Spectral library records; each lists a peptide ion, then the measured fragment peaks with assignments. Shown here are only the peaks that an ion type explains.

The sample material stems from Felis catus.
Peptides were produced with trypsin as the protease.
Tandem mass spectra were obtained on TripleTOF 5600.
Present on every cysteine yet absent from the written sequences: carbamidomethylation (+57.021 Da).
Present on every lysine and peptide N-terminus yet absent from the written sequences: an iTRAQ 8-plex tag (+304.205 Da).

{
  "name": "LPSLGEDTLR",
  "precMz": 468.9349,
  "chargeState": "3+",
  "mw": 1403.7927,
  "peak_mz": [690.351, 504.280, 418.300, 389.249, 288.201, 271.181, 175.118],
  "abundance": [857, 793, 1000, 824, 165, 146, 827],
  "assignment": ["y6", "y4", "b1", "y3", "y2", "y2-NH3", "y1"]
}
Confidence: confident, 99%